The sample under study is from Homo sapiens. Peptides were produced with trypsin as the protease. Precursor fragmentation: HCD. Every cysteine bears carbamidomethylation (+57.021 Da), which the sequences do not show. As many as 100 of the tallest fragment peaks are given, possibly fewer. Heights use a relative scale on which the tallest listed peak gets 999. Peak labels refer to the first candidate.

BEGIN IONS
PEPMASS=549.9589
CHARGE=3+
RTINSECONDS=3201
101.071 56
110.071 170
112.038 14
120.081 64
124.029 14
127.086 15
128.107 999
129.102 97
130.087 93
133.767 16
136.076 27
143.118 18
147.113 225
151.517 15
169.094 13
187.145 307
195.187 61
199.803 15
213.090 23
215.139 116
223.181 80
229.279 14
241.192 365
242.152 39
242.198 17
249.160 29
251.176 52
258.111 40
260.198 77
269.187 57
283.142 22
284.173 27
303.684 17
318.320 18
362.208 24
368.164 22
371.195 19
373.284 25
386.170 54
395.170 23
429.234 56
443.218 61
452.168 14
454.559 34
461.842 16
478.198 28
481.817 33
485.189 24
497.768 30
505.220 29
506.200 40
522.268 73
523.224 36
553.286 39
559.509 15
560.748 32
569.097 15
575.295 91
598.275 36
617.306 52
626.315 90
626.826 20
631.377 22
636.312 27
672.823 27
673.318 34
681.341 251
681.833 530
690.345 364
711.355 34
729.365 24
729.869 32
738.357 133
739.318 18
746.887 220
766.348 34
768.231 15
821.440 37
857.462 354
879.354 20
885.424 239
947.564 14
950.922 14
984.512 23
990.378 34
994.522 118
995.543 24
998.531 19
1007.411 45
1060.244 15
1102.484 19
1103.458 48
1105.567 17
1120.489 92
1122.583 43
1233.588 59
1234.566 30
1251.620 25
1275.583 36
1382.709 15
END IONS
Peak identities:
147.113 y1
260.198 y2
373.284 y3
187.145 y3^2+
857.462 y7
429.234 y7^2+
994.522 y8
497.768 y8^2+
1122.583 y9
1251.620 y10
626.315 y10^2+
690.345 y11^2+
746.887 y12^2+
269.187 b2
1275.583 b10
129.102 y1-18
130.087 y1-17
553.286 y9-17^2+
617.306 y10-18^2+
681.341 y11-18^2+
681.833 y11-17^2+
251.176 b2-18
128.107 a1
241.192 a2
242.152 int(IQ)
258.111 int(QE)
371.195 int(IQE)
386.170 int(QEQ)
395.170 int(EQH)
485.189 int(PEEE)
523.224 int(QEQH)
598.275 int(PEEEL)
711.355 int(PEEELI)
101.071 immonium Q
110.071 immonium H
ID: [+42.0106]-LIQEQHPEEELIK, 99%
Elemental formula: C73H118N18O25
Calculated monoisotopic mass: 1646.8516 Da
Precursor mass error: +2.0 ppm
Explained intensity: 69%
Protein match: Spectrin alpha chain, non-erythrocytic 1 (SPTAN1, Q13813)
Organism: Homo sapiens
Neutral mass: 1646.855 Da
Order not shown by the fragments: P7-E10